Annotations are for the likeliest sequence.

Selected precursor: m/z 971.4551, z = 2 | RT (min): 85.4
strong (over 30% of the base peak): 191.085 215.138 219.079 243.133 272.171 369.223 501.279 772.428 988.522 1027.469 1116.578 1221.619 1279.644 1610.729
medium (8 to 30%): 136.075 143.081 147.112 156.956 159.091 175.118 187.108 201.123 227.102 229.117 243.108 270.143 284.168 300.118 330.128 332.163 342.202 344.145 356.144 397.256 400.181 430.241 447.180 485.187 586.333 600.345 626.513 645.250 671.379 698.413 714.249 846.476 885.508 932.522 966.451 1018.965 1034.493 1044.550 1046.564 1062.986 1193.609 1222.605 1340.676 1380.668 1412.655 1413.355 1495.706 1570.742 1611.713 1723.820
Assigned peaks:
y1+	175.118
y2+	272.171
y4+	430.241
y5+	501.279
y6+	600.345
y7+	671.379
y8+	772.428
y9+	885.508
y10+	988.522
y11+	1116.578
y12+	1279.644
y13+	1380.668
y14+	1495.706
y15+	1610.729
y16+	1723.820
b2+	219.079
b3+	332.163
b6-H2O+	645.250
a2+	191.085
int ID-CO	201.123
int LT	215.138
int ID	229.117
int IDD	344.145
Imm-Y	136.075
Sequences that fit: {"SMIDDTYQCLTAVAGTPR": 0.99}
Modifications: none
Formula: C81H132N22O29S2
Mass error: -0.8 ppm
Intensity explained: 52%
From protein: Neurochondrin (NCDN, Q9UBB6)
Location: 150-167
Precursor neutral mass: 1940.896 Da
Order taken from the database: S1-M2, G15-T16

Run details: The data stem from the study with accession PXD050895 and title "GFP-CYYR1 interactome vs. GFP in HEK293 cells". Taxonomy: Homo sapiens. Recorded for this sample: strain: HEK293; material: cell lysate; extract: GFP-Trap affinity pull-down. Peptides were generated by digestion with trypsin. Spectra were recorded on Q Exactive HF-X using HCD fragmentation.